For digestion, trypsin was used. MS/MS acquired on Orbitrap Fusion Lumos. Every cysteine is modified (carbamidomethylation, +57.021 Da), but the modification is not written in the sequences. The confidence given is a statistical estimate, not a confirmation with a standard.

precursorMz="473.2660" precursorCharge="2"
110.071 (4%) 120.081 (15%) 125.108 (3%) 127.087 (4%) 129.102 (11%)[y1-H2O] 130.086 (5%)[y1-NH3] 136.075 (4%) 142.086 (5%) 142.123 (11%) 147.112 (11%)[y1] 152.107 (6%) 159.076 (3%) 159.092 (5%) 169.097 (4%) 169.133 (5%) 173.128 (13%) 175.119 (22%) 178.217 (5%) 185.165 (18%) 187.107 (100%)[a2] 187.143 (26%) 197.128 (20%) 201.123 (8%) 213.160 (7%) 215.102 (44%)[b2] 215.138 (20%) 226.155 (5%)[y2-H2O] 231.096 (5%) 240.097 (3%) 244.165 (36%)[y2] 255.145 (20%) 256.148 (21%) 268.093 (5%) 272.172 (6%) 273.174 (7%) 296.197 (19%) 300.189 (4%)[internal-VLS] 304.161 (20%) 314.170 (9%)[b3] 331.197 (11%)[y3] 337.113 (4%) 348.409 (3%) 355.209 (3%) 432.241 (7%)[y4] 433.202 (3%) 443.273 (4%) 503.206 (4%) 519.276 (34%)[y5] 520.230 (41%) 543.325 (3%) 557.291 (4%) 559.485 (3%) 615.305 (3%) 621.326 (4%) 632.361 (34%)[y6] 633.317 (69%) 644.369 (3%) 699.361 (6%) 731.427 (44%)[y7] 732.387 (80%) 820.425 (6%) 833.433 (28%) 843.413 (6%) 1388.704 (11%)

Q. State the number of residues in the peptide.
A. Residues: 9.

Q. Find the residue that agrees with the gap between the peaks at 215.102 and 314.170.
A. A difference of 99.068 is observed; it matches valine (V), residue mass 99.068.

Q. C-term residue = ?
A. K, that is, lysine.

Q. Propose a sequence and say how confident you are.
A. DVVLSTSPK (prob. 99%)

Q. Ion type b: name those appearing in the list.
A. b2 and b3.

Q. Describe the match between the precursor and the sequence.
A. By calculation the m/z is 473.2662, which means an error of -0.4 ppm.